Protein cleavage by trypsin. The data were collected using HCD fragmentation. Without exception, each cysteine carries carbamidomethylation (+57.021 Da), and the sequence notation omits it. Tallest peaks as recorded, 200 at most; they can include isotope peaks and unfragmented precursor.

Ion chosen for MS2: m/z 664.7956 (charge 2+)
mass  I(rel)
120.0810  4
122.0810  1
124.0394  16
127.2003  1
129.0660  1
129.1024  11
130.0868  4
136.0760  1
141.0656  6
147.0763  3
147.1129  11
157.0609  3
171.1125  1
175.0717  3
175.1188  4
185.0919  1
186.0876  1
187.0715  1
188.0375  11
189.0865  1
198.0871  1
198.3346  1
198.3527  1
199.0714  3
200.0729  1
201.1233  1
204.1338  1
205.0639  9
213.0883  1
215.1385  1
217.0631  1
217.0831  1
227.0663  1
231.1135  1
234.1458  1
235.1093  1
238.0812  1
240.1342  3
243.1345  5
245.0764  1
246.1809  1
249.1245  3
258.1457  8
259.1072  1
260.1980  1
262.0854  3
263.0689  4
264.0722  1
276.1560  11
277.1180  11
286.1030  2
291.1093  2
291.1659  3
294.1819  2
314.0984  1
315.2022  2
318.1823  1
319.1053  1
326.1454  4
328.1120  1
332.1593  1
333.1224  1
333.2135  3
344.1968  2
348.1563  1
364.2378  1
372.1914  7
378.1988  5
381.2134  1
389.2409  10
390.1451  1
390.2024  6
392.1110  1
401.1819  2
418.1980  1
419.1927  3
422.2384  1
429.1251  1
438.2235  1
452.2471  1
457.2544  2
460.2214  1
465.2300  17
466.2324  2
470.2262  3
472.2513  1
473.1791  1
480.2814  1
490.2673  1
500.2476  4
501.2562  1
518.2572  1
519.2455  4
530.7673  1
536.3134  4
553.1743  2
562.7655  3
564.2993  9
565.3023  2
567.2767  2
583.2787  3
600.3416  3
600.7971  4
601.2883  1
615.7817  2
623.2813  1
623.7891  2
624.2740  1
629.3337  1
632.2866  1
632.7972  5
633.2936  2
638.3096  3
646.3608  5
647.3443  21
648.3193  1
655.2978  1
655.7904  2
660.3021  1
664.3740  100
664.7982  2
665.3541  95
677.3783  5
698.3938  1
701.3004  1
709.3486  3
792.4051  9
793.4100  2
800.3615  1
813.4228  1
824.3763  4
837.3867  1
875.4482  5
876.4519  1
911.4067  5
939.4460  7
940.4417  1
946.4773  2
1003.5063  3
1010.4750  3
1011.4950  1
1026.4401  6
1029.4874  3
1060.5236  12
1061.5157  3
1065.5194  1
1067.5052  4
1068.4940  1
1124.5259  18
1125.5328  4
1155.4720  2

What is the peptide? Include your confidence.
GM(ox)GGAM(ox)DLVSSGSK
Chance of being right: 99%

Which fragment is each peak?
147.1129  y1
234.1458  y2
291.1659  y3
378.1988  y4
465.2300  y5
564.2993  y6
677.3783  y7
792.4051  y8
939.4460  y9
470.2262  y9(2+)
1010.4750  y10
1067.5052  y11
1124.5259  y12
562.7655  y12(2+)
205.0639  b2
262.0854  b3
319.1053  b4
390.1451  b5
129.1024  y1-18
130.0868  y1-17
875.4482  y9-64
438.2235  y9-64(2+)
946.4773  y10-64
1003.5063  y11-64
1060.5236  y12-64
530.7673  y12-64(2+)
141.0656  b2-64
198.0871  b3-64
326.1454  b5-64
473.1791  b6-64
800.3615  b9-64
632.7972  parent-64(2+)
655.7904  parent-18(2+)
664.7982  parent(2+)
186.0876  internal-GGA
333.1224  internal-M(ox)GGA
466.2324  y5+i
565.3023  y6+i
633.2936  parent-64(2+)+i
793.4100  y8+i
876.4519  y9-64+i
940.4417  y9+i
1125.5328  y12+i

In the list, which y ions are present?
y1, y2, y3, y4, y5, y6, y7, y8, y9, y10, y11 and y12.